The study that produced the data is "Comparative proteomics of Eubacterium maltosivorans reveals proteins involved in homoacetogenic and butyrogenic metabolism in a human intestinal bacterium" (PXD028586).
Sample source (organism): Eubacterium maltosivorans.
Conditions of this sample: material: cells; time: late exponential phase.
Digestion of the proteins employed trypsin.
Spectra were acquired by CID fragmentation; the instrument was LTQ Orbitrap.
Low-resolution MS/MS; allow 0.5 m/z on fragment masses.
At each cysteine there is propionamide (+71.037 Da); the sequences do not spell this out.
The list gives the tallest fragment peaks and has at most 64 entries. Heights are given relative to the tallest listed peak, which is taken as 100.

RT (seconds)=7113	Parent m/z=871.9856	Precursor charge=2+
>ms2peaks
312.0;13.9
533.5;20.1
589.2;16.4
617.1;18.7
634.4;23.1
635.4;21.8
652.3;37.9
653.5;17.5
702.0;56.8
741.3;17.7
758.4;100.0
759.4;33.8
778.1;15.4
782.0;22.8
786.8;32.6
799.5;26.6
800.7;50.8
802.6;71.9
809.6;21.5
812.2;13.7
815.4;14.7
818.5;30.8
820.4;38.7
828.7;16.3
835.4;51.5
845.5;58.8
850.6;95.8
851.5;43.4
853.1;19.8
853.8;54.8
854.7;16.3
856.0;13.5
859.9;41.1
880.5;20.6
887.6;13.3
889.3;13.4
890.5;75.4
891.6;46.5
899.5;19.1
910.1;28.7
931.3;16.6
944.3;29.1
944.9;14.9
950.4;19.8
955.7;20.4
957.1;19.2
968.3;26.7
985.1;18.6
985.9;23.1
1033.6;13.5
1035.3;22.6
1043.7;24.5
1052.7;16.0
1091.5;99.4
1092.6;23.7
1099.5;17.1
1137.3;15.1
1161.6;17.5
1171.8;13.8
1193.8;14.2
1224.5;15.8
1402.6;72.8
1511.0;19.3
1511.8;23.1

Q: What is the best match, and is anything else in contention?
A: {"LNLPTIFVSGGPMLAGR": "very high"}

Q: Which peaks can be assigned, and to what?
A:
758.4 y8
845.5 y9 +S
944.3 y10 +V
1091.5 y11 +F
1402.6 y14 +PTI
702.0 y14^2+
815.4 y16^2+ +NL
652.3 b6
799.5 b7 +F
1099.5 b11
1511.8 b15
741.3 y8-NH3
634.4 b6-H2O
880.5 b8-H2O
653.5 b6 isotope
759.4 y8 isotope
1092.6 y11 isotope

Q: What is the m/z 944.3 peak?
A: Ion y10 is the peak at m/z 944.3: the last 10 residues (VSGGPMLAGR), charge 1+.

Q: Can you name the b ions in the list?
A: b6, b7, b11 and b15.